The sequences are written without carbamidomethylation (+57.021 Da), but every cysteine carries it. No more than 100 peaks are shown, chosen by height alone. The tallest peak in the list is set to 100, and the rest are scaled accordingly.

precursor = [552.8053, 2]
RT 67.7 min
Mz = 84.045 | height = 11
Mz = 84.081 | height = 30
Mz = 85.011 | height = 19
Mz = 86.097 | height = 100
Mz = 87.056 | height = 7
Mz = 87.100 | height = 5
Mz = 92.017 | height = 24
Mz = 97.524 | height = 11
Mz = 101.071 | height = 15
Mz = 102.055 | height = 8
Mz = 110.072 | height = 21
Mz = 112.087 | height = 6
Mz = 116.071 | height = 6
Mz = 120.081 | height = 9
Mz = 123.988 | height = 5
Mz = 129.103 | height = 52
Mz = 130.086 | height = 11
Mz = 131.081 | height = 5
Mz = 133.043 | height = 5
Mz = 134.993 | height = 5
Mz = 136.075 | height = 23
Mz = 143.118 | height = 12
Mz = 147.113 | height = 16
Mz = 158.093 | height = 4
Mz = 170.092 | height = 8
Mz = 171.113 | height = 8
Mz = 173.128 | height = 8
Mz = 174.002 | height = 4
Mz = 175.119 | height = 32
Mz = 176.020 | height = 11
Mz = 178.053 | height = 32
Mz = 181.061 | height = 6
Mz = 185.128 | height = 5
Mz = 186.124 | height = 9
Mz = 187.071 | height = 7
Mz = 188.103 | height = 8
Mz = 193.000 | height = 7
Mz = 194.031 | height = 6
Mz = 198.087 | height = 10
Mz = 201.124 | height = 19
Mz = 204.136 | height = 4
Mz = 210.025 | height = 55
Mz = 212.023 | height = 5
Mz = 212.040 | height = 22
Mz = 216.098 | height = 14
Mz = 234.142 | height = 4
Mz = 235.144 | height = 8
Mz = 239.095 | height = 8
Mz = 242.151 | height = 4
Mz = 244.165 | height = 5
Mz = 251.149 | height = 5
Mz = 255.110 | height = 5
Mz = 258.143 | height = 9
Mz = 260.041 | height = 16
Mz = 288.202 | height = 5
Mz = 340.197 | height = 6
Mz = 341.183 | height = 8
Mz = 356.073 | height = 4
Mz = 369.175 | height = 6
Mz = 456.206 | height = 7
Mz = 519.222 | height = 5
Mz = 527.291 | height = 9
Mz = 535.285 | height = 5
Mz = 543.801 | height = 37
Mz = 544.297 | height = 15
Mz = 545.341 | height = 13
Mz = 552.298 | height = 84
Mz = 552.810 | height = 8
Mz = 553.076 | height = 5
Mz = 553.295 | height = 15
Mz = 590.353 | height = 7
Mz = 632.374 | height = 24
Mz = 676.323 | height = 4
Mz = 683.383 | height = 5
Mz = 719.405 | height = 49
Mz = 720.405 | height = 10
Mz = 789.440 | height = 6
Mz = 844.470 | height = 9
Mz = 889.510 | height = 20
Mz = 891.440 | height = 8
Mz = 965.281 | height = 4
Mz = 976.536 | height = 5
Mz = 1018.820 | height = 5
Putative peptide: QSGLSSGSLIR
Estimated confidence: 0.99
Modifications: none
Formula: C45H81N15O17
Calculated monoisotopic mass: 1103.5935 Da
Precursor mass error: +2.3 ppm
Share of listed intensity explained: 36%
Cleavages seen: 7 of 10
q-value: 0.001
Order not fixed by the main ion series: G3-L4, G7-L9
Marked peaks: imm Q-NH3 at 84.045, imm L/I at 86.097, imm L/I iso1 at 87.100, a1 at 101.071, imm R-NH3 at 112.087, y1-NH3 at 158.093, y1 at 175.119, a2 at 188.103, b2-H2O at 198.087, b2 at 216.098, b3-H2O at 255.110, int. SGL at 258.143, y2 at 288.202, b4-NH3 at 369.175, b5-NH3 at 456.206, parent-H2O 2+ at 543.801, parent-H2O 2+ iso1 at 544.297, y5 at 545.341, y6 at 632.374, y7 at 719.405, y7 iso1 at 720.405, y9 at 889.510, y10 at 976.536

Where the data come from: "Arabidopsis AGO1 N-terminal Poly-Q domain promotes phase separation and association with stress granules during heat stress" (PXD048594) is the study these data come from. This sample is of Arabidopsis thaliana origin. Recorded for this sample: material: seedlings, GFP immunoprecipitate. Protease used: trypsin. Acquisition was done on Q Exactive Plus.